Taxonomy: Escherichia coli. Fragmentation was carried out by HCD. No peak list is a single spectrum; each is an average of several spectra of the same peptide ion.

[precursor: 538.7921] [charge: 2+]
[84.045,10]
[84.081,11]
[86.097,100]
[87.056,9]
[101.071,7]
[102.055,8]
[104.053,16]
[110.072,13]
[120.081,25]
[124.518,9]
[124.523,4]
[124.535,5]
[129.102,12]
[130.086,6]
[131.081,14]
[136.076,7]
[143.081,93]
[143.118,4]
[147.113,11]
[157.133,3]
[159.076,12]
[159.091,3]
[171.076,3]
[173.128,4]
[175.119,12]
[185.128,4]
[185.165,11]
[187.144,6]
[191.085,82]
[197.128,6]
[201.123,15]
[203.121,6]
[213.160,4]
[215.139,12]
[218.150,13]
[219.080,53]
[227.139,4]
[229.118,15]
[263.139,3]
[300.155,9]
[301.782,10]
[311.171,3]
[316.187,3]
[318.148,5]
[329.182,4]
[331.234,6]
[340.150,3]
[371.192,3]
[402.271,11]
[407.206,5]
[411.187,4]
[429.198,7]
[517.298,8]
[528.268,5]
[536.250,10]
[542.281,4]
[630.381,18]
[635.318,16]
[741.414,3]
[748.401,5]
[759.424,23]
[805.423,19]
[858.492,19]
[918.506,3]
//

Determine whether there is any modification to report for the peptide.
No modification to report.

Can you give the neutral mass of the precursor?
1075.570 Da, the result of (m/z minus 1.00728) times 2.

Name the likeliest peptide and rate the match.
SALGLVEMTR
Est. probability: 99%

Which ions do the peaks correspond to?
84.045 imm(E-H2O), 86.097 imm(L/I), 102.055 imm(E), 104.053 imm(M), 131.081 a2, 159.076 b2, 175.119 y1, 311.171 b4-H2O, 329.182 b4, 407.206 y3, 536.250 y4, 635.318 y5, 748.401 y6, 805.423 y7, 918.506 y8

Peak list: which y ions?
y1, y3, y4, y5, y6, y7 and y8.

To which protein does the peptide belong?
Ribonuclease G (rng, P0A9J0), residues 381 to 390.

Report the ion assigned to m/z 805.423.
At m/z 805.423 the ion is y7, which denotes the last 7 residues (GLVEMTR), charge 1+.

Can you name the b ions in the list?
b2 and b4.